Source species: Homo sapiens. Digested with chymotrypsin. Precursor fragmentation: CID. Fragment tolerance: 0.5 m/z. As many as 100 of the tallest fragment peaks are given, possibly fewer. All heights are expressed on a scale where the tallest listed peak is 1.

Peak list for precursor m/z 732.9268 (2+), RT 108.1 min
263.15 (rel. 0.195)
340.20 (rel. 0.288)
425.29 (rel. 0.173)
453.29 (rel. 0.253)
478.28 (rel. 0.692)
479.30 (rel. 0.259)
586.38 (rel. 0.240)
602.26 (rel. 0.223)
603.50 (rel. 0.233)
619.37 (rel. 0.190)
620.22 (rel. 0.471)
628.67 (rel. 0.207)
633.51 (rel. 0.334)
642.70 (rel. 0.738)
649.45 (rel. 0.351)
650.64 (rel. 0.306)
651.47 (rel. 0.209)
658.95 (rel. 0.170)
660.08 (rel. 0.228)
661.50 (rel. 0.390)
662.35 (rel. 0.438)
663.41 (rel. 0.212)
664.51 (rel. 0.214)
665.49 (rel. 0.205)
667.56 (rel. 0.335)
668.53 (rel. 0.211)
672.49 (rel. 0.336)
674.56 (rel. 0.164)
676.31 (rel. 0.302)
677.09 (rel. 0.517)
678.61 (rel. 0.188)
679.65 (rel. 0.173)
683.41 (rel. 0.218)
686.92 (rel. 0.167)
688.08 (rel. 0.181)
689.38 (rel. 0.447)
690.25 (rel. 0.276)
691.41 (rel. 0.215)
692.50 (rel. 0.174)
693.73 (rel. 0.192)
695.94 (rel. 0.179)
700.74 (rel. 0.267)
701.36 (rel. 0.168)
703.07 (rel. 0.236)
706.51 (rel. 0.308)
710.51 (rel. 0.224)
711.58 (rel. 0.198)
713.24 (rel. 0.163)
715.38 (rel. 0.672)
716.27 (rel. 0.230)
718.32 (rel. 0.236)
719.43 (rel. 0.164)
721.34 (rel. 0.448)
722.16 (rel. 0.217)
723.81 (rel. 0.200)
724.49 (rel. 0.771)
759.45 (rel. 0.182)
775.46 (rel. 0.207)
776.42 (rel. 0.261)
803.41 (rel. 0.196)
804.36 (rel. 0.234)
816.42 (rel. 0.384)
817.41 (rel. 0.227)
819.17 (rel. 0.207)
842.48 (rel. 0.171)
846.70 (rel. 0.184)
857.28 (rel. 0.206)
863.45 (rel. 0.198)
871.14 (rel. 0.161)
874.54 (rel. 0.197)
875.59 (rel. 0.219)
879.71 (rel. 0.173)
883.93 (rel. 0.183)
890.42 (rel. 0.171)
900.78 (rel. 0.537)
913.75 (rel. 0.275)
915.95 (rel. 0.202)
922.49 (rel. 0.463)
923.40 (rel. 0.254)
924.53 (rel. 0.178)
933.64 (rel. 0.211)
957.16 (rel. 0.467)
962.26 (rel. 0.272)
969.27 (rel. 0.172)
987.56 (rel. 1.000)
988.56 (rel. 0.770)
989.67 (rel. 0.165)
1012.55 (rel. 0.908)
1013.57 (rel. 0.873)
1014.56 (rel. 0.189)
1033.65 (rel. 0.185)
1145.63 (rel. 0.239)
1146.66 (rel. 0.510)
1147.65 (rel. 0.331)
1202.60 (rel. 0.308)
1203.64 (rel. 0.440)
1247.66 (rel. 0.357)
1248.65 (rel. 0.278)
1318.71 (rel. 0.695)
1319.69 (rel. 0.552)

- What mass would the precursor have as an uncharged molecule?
  1463.839 Da, i.e. (m/z − 1.00728) × 2.

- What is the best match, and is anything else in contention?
  LPELPVGPALPKAY (prob. 99%)

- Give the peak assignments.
  - b10, 987.56
- y10, 1012.55
- b10 13C, 988.56
- y4, 478.28
- y6, 662.35
- y8, 816.42
- b6, 649.45
- b7, 706.51
- y13^2+, 676.31
- b3, 340.20
- y4 13C, 479.30
- b4, 453.29
- y8 13C, 817.41
- y6 13C, 663.41
- a8, 775.46
- parent-18^2+, 723.81
- b9, 874.54
- b8, 803.41
- y7, 759.45
- a4, 425.29

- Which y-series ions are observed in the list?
  y4, y6, y7, y8, y10 and y13.